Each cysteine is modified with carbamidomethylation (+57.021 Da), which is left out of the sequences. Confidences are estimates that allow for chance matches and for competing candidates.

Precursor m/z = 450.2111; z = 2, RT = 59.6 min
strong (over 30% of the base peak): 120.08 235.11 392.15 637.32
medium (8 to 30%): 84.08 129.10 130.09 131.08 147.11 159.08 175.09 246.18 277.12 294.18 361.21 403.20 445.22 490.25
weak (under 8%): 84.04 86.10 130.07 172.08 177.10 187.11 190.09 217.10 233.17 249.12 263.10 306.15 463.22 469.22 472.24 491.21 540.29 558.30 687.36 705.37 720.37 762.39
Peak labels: 147.11 y1 +K, 246.18 y2 +V, 361.21 y3 +D, 490.25 y4 +E, 637.32 y5 +F, 263.10 b2 +DF, 129.10 y1-H2O, 130.09 y1-NH3, 472.24 y4-H2O, 235.11 a2, 249.12 int. FE-CO, 277.12 int. FE, 392.15 int. FED, 491.21 int. FEDV, 84.04 immonium E-H2O, 84.08 immonium K-NH3, 120.08 immonium F
Matches: {"DFFEDVK": "99%"}
Precursor error: +0.4 ppm | Explained intensity: 73% | Bonds covered: 5 of 6 | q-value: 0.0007 | Protein match: Protein hhl1 (KIW84_052824, A0A9D4WT78) | Residues: 198-204 | Taxon: Pisum sativum | Neutral mass: 898.408 Da | Order not fixed by the main ion series: D1-F2

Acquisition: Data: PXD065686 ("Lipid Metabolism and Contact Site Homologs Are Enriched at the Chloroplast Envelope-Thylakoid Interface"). Organism of origin: Lathyrus oleraceus. Digestion of the proteins employed trypsin. The experiment used Orbitrap Eclipse as its mass spectrometer.